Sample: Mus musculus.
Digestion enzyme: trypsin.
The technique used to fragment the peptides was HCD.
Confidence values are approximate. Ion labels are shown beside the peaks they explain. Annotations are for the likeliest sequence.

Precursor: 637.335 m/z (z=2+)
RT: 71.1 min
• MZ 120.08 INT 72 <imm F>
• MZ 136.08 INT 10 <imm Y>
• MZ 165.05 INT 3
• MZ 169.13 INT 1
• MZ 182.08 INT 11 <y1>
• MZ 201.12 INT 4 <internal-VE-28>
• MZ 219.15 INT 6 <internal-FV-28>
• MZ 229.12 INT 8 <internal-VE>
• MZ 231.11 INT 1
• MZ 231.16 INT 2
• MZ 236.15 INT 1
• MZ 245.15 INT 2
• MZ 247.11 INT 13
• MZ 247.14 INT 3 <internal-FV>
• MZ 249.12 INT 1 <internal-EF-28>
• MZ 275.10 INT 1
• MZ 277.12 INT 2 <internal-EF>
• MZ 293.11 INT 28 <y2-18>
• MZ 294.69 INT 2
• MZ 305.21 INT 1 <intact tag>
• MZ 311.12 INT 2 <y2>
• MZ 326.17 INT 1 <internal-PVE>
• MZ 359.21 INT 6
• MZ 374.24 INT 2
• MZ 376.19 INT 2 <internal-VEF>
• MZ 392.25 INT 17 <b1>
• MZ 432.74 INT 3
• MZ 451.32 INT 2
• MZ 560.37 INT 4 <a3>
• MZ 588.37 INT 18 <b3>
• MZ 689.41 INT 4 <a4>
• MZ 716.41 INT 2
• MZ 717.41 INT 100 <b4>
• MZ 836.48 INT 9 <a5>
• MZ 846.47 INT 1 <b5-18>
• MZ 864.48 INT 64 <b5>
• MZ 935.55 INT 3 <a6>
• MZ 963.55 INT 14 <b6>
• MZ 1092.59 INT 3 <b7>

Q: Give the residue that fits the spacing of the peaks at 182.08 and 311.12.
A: Delta = 129.04; match: glutamate (E) (residue mass 129.04).

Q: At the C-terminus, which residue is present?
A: That is tyrosine (Y).

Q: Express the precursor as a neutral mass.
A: Using (m/z − 1.00728) × 2, the mass is 1272.655 Da.

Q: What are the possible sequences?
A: (tmtpro)-SPVEFVEY [very high, 99%]

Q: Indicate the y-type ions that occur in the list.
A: y1 and y2.